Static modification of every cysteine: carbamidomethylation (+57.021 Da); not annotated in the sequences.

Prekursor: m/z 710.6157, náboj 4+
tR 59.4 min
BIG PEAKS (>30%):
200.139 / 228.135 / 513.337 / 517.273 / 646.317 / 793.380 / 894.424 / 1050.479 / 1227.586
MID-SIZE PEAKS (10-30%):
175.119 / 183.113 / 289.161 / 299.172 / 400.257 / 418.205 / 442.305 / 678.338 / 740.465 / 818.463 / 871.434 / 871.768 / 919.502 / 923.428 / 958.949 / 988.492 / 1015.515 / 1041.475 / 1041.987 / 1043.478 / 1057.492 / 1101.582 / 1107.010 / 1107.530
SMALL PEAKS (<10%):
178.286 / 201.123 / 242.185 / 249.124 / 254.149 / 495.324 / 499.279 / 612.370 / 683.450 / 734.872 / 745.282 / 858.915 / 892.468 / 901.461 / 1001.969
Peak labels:
175.12,y1 +R
289.16,y2 +N
418.21,y3 +E
517.27,y4 +V
646.32,y5 +E
793.38,y6 +F
894.42,y7 +T
1057.49,y8 +Y
1227.59,y10 +GL
678.34,y11++ +K
1001.97,y17++
1050.48,y18++ +P
1107.01,y19++ +I
871.43,y23+++
228.14,b2 +NL
299.17,b3 +A
499.28,b5 +SL
740.47,b7 +KI
1041.48,y18-H2O++
1041.99,y18-NH3++
1015.52,b19-NH3++
200.14,a2
183.11,int. SL-H2O
201.12,int. SL
242.19,int. LK
249.12,int. TF
400.26,int. ASLK
871.77,y23+++ 13C
Peptide: NLASLKIPSAEMNDKGLYTFEVENR
Estimated probability: 99%
Other candidates: n/a
PTMs: none | Theoretical neutral mass: 2838.4222 Da | Error: +4.0 ppm | Bonds covered: 16 of 24 | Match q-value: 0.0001 | Species: Mus musculus | Neutral mass: 2838.434 Da | Order taken from the database: N1-L2, S4-L5, S9-D14, G16-L17

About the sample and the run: Sample organism: Mus musculus. The sample: material: tibialis anterior muscle (pooled); extract: diGly (K-ε-GG) ubiquitin remnant peptide enrichment. Proteins were digested with trypsin. Spectra from Orbitrap Fusion Lumos, fragmentation method HCD.